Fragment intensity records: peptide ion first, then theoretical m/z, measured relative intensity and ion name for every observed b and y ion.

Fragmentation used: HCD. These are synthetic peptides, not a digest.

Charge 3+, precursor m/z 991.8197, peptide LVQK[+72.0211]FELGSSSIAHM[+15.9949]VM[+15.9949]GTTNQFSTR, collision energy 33
175.12 42 y1
213.16 65 b2
341.22 100 b3
363.20 37 y3
510.27 22 y4
541.33 54 b4
752.37 24 y6
950.44 32 y17++
1011.49 93 y9
1022.46 64 y19++
1111.55 69 b20++
1143.53 42 y21++
1158.52 49 y10
1257.59 43 y11
1349.65 28 b24++

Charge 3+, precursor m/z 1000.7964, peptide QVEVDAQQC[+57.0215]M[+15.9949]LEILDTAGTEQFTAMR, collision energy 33
175.12 13 y1
228.13 8 b2
306.16 6 y2
357.18 12 b3
377.19 11 y6++
377.20 11 y3
456.25 6 b4
478.24 13 y4
571.27 5 b5
625.31 11 y5
642.31 7 b6
753.37 19 y6
770.37 9 b7
882.41 21 y7
898.43 10 b8
983.46 23 y8
1040.48 100 y9
1051.98 5 y18++
1111.52 33 y10
1212.57 21 y11
1327.59 39 y12
1440.68 21 y13
1553.76 4 y14
1682.81 3 y15
1795.89 2 y16

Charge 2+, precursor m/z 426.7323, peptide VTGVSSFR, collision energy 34
175.12 42 y1
201.12 24 b2
258.14 13 b3
322.19 4 y2
409.22 7 y3
496.25 42 y4
595.32 12 y5
652.34 100 y6
753.39 52 y7

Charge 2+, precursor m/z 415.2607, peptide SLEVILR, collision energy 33
175.12 43 y1
201.12 5 b2
288.20 29 y2
330.17 5 b3
401.29 62 y3
429.23 1 b4
500.36 100 y4

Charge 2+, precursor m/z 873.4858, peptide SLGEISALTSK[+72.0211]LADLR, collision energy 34
175.12 18 y1
201.12 38 b2
258.14 26 b3
288.20 94 y2
387.19 36 b4
403.23 9 y3
474.27 10 y4
500.27 6 b5
587.30 2 b6
587.35 12 y5
658.34 3 b7
771.42 1 b8
773.43 1 y14++
787.47 10 y6
872.47 1 b9
874.50 34 y7
959.50 1 b10
975.55 68 y8
1088.63 48 y9
1159.67 38 y10
1246.70 100 y11
1359.78 28 y12
1488.83 2 y13
1545.85 9 y14

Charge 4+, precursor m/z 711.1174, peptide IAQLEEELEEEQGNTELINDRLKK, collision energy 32
147.11 23 y1
185.13 14 b2
313.19 100 b3
330.21 3 y5++
426.27 9 b4
500.32 4 y8++
544.39 4 y4
555.31 15 b5
615.36 19 y10++
659.42 3 y5
672.39 10 y11++
684.36 17 b6
700.90 30 y12++
764.93 46 y13++
773.46 2 y6
813.40 23 b7
829.45 20 y14++
886.55 2 y7
893.97 28 y15++
926.48 13 b8
958.49 11 y16++
999.63 11 y8
1055.53 1 b9
1128.67 9 y9
1184.57 2 b10

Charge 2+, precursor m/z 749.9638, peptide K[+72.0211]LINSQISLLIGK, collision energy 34
147.11 41 y1
204.13 59 y2
314.21 100 b2
317.22 29 y3
427.29 59 b3
430.30 24 y4
541.33 7 b4
543.39 9 y5
630.42 38 y6
743.50 22 y7
756.43 27 b6
869.51 8 b7
871.56 9 y8
958.59 26 y9
1072.64 54 y10
1185.72 64 y11
1298.80 7 y12